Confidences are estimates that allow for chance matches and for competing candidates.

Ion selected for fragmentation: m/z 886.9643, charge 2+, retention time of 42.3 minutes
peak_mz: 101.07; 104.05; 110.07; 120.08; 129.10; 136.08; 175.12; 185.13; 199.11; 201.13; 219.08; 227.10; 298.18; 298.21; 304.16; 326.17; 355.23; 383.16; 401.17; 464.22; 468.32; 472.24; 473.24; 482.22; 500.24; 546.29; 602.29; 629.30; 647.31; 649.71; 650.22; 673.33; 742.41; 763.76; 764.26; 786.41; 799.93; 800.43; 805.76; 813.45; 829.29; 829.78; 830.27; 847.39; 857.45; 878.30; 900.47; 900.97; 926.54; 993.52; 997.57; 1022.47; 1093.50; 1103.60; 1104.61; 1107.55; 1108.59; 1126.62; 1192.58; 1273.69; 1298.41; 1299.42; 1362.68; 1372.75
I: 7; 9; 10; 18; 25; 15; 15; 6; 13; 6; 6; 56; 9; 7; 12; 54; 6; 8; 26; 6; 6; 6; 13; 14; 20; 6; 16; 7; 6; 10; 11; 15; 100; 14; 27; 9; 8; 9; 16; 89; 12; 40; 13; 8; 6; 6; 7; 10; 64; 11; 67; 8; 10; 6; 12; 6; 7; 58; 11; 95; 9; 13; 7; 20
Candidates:
1. SSPEVFEALAPVLEER (confidence 99%)
Theoretical neutral mass: 1771.8992 Da; Mass error: +8.4 ppm; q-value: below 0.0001; Observed mass: 1771.914 Da; Residues whose order the peaks leave open: P3-E4, P11-V12, L13-E14
Fragment matches: 742.41: y6+ | 1273.69: y11+ | 813.45: y7+ | 997.57: y9+ | 926.54: y8+ | 1126.62: y10+ | 227.10: int(PE) | 326.17: int(PEV) | 401.17: b4+ | 500.24: b5+ | 1372.75: y12+ | 120.08: imm F | 602.29: int(PEVFE) | 673.33: int(PEVFEA) | 175.12: y1+ | 482.22: b5-H2O+ | 199.11: int(PE-CO) | 473.24: int(PEVF) | 304.16: y2+ | 800.43: y14++ iso1 | 799.93: y14++ | 383.16: b4-H2O+ | 847.39: b8+ | 629.30: b6-H2O+ | 647.31: b6+ | 472.24: a5+ | 185.13: int(AL) | 546.29: y4+

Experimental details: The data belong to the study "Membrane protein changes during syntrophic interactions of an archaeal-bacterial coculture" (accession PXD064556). Species in the dataset: Nitratidesulfovibrio vulgaris str. Hildenborough and Methanococcus maripaludis S2. Digestion of the proteins employed trypsin. The measurements used Orbitrap Exploris 480 as the mass spectrometer and HCD for fragmentation.